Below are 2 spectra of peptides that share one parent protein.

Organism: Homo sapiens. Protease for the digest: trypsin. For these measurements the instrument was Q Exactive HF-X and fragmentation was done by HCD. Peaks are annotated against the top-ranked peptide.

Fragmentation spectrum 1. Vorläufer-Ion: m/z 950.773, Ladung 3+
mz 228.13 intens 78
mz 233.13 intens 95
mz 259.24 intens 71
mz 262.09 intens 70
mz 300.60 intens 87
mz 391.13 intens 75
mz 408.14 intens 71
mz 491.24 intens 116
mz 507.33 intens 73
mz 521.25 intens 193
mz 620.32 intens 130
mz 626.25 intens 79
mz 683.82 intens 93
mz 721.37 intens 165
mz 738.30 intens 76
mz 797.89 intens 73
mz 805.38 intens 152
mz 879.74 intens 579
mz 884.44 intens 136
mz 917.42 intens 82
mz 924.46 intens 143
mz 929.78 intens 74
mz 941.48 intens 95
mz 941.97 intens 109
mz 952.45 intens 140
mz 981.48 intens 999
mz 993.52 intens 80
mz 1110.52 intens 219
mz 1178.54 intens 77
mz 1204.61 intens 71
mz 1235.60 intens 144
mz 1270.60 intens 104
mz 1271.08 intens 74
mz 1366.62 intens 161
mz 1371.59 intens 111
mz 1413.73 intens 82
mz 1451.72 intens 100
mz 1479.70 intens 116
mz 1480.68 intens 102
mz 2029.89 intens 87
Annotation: 228.13 -> int. LN | 262.09 -> int. NM[Oxidation] | 391.13 -> int. NM[Oxidation]E | 408.14 -> b3 | 491.24 -> y9^2 | 521.25 -> y5 | 620.32 -> y6 | 683.82 -> b10^2 | 721.37 -> y7 | 805.38 -> b6 | 884.44 -> y8 | 924.46 -> a7 | 952.45 -> b7 | 981.48 -> y9 | 1110.52 -> y10 | 1235.60 -> b9 | 1366.62 -> b10 | 1371.59 -> y12 | 1479.70 -> b11
Sequences that fit:
1) YDEQIRFPWMLNM[Oxidation]EPYTVSGMAR | almost certain, 99%

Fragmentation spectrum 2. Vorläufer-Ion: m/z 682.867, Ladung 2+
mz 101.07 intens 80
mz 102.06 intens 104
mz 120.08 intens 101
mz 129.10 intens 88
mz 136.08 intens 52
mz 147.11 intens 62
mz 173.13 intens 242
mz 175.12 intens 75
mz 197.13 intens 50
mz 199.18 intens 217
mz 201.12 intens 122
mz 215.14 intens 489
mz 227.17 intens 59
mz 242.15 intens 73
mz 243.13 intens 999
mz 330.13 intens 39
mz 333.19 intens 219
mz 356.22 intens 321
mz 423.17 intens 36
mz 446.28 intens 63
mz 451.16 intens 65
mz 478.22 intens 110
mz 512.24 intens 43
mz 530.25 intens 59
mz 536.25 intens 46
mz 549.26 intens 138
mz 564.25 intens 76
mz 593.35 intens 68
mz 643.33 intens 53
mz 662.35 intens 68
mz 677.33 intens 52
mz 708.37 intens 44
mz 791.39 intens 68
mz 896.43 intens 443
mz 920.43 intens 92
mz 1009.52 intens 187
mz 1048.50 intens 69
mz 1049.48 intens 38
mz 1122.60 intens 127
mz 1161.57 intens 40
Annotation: 102.06 -> Imm-E | 120.08 -> Imm-F | 129.10 -> y1-H2O | 147.11 -> y1 | 199.18 -> int. LI-CO | 215.14 -> a2 | 227.17 -> int. LI | 243.13 -> b2 | 333.19 -> y2 | 356.22 -> b3 | 446.28 -> y3 | 451.16 -> int. GMDF | 593.35 -> y4 | 708.37 -> y5 | 896.43 -> y7 | 1009.52 -> y8 | 1122.60 -> y9
Sequences that fit:
1) LELIGMDFIWK | almost certain, 99%
Apparently also in the isolation window: SLEAEILQLQEELASSER [z=3] - 175.12 -> y1 | 201.12 -> b2 | 478.22 -> y4 | 530.25 -> b5 | 549.26 -> y5 | 643.33 -> b6 | 662.35 -> y6 | 791.39 -> y7 | 920.43 -> y8 | 1161.57 -> y10

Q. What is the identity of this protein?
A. Ubiquitin carboxyl-terminal hydrolase 24 (USP24, Q9UPU5).